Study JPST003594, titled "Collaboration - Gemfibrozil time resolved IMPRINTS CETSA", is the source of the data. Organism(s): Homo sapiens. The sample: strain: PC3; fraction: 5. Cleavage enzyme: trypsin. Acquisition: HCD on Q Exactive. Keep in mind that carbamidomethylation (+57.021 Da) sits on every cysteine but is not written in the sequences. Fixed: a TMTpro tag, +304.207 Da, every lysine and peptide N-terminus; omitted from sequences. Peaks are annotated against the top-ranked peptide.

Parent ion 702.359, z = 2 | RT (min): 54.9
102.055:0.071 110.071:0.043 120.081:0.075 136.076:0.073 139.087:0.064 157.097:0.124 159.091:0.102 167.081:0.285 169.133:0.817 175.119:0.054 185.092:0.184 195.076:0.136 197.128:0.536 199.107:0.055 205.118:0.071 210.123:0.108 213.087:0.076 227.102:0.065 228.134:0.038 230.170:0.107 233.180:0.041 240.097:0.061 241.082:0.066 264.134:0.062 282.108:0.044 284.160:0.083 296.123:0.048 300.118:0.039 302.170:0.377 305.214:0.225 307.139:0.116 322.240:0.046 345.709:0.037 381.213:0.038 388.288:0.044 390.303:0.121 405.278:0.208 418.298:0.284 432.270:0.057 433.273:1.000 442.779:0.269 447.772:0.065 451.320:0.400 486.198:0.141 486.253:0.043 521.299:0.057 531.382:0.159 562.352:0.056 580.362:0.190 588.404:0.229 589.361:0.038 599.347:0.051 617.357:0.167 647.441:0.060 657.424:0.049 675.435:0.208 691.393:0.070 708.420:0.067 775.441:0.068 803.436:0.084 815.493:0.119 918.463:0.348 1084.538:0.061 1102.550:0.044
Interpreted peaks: immonium W = 159.091, y_2 = 205.118, internal-DPS-18 = 282.108, y_3-18 = 284.160, internal-DPS = 300.118, y_3 = 302.170, tag ion = 305.214, internal-PSPV = 381.213, a_1 = 405.278, b_1 = 433.273, internal-PSWD = 486.198, y_5 = 486.253, a_3 = 589.361, b_3-18 = 599.347, b_3 = 617.357, a_4 = 775.441, b_4 = 803.436, b_5 = 918.463, b_7-18 = 1084.538, b_7 = 1102.550
Ranked matches:
- QPSWDPSPVS, 99%
Mods: only the fixed ones | Calculated mass: 1402.7053 Da | Matched intensity: 35% | Bonds covered: 6 of 9 | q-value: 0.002 | Protein's organism: Homo sapiens | Measured neutral mass: 1402.703 Da | Peptide ends: one end was not made by the enzyme